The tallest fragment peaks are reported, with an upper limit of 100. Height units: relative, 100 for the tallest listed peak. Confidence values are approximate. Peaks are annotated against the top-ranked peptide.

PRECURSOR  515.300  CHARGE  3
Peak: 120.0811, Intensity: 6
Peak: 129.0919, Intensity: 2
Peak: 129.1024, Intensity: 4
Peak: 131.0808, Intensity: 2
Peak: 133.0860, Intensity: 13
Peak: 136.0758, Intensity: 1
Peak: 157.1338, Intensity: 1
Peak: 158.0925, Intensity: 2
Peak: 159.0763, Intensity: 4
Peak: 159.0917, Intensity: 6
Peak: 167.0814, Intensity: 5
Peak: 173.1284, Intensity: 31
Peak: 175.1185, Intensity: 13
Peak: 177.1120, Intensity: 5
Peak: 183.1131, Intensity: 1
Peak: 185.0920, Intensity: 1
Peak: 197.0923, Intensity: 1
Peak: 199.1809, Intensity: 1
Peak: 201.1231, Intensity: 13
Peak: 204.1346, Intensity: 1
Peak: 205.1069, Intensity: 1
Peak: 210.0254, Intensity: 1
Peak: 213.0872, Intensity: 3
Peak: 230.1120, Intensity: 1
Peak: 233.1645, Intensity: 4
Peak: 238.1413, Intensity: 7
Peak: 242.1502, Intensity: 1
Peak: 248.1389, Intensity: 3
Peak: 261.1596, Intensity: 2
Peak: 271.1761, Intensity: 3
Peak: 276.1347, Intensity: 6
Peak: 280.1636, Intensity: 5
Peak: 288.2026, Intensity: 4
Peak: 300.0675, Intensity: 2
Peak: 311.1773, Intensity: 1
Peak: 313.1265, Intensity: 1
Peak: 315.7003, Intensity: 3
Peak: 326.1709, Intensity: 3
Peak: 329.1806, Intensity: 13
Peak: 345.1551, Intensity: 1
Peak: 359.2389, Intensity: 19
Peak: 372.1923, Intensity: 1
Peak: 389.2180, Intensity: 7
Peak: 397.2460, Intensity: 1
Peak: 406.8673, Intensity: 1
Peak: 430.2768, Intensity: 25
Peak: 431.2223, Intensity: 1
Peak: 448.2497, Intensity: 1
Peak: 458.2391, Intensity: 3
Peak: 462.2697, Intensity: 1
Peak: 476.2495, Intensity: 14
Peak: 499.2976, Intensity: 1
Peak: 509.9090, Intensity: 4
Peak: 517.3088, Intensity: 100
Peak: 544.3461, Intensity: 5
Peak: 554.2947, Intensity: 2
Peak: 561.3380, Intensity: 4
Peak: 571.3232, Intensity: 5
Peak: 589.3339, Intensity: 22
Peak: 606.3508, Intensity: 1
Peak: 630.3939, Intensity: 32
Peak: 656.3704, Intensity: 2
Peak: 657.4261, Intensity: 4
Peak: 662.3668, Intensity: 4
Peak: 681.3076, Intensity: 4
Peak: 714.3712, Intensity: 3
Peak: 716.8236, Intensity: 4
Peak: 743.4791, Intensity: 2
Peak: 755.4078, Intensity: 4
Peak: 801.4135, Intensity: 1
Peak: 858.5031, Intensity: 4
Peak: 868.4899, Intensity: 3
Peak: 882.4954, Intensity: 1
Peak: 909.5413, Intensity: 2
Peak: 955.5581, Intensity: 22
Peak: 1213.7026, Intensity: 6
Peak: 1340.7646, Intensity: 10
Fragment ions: 175.1185 [y1], 288.2026 [y2], 359.2389 [y3], 430.2768 [y4], 517.3088 [y5], 630.3939 [y6], 315.7003 [y6^2], 743.4791 [y7], 858.5031 [y8], 955.5581 [y9], 201.1231 [b2], 329.1806 [b3], 476.2495 [b4], 589.3339 [b5], 801.4135 [b7], 158.0925 [y1-NH3], 271.1761 [y2-NH3], 499.2976 [y5-H2O], 183.1131 [b2-H2O], 458.2391 [b4-H2O], 571.3232 [b5-H2O], 173.1284 [a2], 561.3380 [a5], 131.0808 [int(SA-CO)], 159.0763 [int(SA)], 185.0920 [int(PS[+27.9949]-CO)], 213.0872 [int(PS[+27.9949])], 230.1120 [int(SAA)], 233.1645 [int(FL-CO)], 242.1502 [int(LQ)], 248.1389 [int(QF-CO)], 261.1596 [int(FL)], 276.1347 [int(QF)], 326.1709 [int(LPS[+27.9949])], 389.2180 [int(LQF)], 120.0811 [Imm-F]
Best hit: SLQFLPS[+27.9949]IISAALR (confidence 0.90)
Modified residues: formylation on S7; Measured neutral mass: 1542.878 Da; Order not fixed by the main ion series: S1-L2

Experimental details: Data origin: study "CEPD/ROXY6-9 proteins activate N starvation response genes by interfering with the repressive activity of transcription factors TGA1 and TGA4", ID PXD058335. In terms of species, the sample is from Arabidopsis thaliana. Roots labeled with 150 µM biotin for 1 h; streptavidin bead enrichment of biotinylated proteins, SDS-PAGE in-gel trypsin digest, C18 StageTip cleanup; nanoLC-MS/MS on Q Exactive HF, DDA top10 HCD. The sample: strain: Col-0; material: root; treatment: biotin 150 µM, 1 h; extract: streptavidin pull-down of biotinylated proteins. The protease here was trypsin. The instrument used was Q Exactive HF. Fragments with a clear isotope pattern were recalculated as singly charged ions.